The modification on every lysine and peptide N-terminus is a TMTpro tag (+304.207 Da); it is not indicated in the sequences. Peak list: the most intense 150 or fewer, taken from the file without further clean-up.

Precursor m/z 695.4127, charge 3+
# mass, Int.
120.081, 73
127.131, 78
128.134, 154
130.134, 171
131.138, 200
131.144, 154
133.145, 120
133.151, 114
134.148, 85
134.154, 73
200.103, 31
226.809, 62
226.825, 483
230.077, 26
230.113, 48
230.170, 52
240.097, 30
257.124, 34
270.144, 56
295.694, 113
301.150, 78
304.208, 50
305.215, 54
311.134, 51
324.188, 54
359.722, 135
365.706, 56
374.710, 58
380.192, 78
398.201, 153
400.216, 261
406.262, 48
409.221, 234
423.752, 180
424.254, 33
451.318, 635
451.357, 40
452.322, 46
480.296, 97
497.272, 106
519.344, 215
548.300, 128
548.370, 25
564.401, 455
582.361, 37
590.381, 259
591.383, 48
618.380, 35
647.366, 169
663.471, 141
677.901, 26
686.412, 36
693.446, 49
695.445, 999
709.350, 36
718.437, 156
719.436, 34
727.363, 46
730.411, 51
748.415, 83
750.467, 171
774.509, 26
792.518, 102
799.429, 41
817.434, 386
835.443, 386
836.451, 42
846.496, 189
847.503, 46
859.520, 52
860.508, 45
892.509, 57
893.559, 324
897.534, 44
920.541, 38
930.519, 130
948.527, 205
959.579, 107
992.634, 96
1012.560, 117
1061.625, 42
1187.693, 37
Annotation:
451.32: y1
564.40: y2
693.45: y3
750.47: y4
897.53: y5
1012.56: y6
406.26: b1
519.34: b2
590.38: b3
718.44: b4
846.50: b5
959.58: b6
1187.69: b8
120.08: imm F
305.22: intact tag
127.13: reporter
128.13: reporter
130.13: reporter
131.14: reporter
131.14: reporter
133.15: reporter
133.15: reporter
134.15: reporter
134.15: reporter
452.32: y1 iso1
591.38: b3 iso1
719.44: b4 iso1
847.50: b5 iso1
Candidate: TLAQQLIDFGEIK 0.99
Modifications: only the fixed ones
Cleavages seen: 12 of 12
Neutral mass: 2083.216 Da

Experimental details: The enzyme used for digestion was trypsin. Instrument | Orbitrap Fusion Lumos.